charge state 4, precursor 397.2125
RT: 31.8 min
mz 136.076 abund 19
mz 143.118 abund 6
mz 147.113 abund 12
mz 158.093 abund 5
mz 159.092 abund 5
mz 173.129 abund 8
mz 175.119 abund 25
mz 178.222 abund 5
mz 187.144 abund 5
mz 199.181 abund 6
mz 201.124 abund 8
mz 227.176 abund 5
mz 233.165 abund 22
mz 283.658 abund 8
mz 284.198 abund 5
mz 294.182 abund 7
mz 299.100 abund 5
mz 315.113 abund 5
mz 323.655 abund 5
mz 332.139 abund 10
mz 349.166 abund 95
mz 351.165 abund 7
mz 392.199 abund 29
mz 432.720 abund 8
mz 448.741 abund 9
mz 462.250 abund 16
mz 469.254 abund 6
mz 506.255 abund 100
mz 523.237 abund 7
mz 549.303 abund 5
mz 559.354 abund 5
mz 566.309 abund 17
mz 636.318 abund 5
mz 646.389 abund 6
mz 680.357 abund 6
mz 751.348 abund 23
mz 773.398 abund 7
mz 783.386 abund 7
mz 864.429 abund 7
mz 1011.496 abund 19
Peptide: FLNRHDLDLIC[Propionamide]R
Probability correct: 90%
Mods: propionamide on C11; Chemical formula: C69H112N22O19S; Bond coverage: 6 of 11; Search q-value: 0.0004
Identified fragments: 506.26 = b8++ | 349.17 = y2 | 392.20 = b6++ | 175.12 = y1 | 233.17 = a2 | 1011.50 = b8 | 462.25 = y3 | 332.14 = y2-NH3 | 448.74 = b7++ | 523.24 = NRHD internal | 783.39 = b6 | 199.18 = LI-CO internal | 158.09 = y1-NH3 | 227.18 = LI internal

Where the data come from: The sample comes from Homo sapiens. Conditions of this sample: strain: HEK-293T; material: cells; genotype: Flag-CDK4 overexpression; treatment: anti-Flag immunoprecipitation; time: 48 h after transfection; extract: Flag M2-agarose pull-down, SDS-PAGE. Enzymatic digestion was performed using trypsin. Spectra were acquired by HCD fragmentation; the instrument was Orbitrap Fusion Lumos.